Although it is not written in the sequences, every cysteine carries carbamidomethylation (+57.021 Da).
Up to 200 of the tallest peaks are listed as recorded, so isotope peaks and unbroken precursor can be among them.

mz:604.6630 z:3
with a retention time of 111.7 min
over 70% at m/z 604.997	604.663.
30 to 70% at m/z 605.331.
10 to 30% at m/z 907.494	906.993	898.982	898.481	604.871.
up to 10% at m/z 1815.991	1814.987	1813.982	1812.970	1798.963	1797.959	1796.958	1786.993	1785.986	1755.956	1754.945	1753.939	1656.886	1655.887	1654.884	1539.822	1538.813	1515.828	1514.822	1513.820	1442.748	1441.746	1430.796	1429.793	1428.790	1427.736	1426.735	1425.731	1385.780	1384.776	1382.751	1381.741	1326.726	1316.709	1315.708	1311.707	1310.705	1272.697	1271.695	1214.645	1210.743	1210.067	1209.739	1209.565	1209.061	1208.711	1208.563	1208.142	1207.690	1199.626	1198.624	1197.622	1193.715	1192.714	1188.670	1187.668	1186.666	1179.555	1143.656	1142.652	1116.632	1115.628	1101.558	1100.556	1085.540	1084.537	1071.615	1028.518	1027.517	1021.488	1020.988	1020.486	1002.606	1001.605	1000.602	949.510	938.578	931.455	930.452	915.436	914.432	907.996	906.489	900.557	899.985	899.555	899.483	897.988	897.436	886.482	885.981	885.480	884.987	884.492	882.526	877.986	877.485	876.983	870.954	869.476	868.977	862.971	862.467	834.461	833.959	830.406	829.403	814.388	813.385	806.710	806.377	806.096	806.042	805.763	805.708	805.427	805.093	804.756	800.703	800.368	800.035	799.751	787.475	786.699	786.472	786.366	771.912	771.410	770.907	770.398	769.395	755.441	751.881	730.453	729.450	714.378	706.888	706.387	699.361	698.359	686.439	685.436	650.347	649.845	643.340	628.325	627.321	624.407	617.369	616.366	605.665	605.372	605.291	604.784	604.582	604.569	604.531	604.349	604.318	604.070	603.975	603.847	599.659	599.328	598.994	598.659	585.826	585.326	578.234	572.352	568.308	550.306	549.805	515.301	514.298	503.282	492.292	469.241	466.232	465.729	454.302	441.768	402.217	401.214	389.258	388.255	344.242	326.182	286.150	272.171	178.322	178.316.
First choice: EKIDILGLTDAEIEPR (99%)
Modifications: none
Precursor mass error: -0.3 ppm
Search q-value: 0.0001
Neutral mass: 1810.967 Da
Peak identities:
y2	272.171
y3	401.214
y4	514.298
y5	643.340
y6	714.378
y7	829.403
y8	930.452
y8^2+	465.729
y10	1100.556
y12	1326.726
y13	1441.746
z5	627.321
z6	698.359
z7	813.385
z8	914.432
z9	1027.517
z10	1084.537
z11	1197.622
z12	1310.705
z13	1425.731
z14	1538.813
z15^2+	833.959
b8^2+	441.768
b9^2+	492.292
b10^2+	549.805
b11^2+	585.326
b12^2+	649.845
b13^2+	706.387
b14^2+	770.907
c3	388.255
c4	503.282
c5	616.366
c6	729.450
c7	786.472
c9	1000.602
c10	1115.628
c11	1186.666
c12	1315.708
c13	1428.790
c15	1654.884
z5+H	628.325
z7+H	814.388
z8+H	915.436
z9+H	1028.518
z10+H	1085.540
z11+H	1198.624
z12+H	1311.707
z13+H	1426.735
z14+H	1539.822
precursor-H2O^3+	598.659
precursor^3+	604.663
precursor^2+	906.489
c3 M+1	389.258
y3 M+1	402.217
y8^2+ M+1	466.232
y4 M+1	515.301
b10^2+ M+1	550.306
b11^2+ M+1	585.826
precursor-H2O^3+ M+1	598.994
precursor-H2O^3+ M+2	599.328
precursor-H2O^3+ M+3	599.659
precursor^3+ M+1	604.997
precursor^3+ M+2	605.331
precursor^3+ M+3	605.665
c5 M+1	617.369
b12^2+ M+1	650.347
z6 M+1	699.361
b13^2+ M+1	706.888
c6 M+1	730.453
b14^2+ M+1	771.410
b14^2+ M+2	771.912
c7 M+1	787.475
y7 M+1	830.406
z15^2+ M+1	834.461
y8 M+1	931.455
c9 M+1	1001.605
c9 M+2	1002.606
y10 M+1	1101.558
c10 M+1	1116.632
c11 M+1	1187.668
c11 M+2	1188.670
z11+H M+1	1199.626
c12 M+1	1316.709
z13+H M+1	1427.736
c13 M+1	1429.793
c13 M+2	1430.796
y13 M+1	1442.748
c15 M+1	1655.887
c15 M+2	1656.886

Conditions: Recorded for this sample: organism: Homo sapiens; method: Orbitrap Fusion Lumos, trypsin digest, EThcD. Digestion was done with trypsin. Precursor fragmentation: EThcD.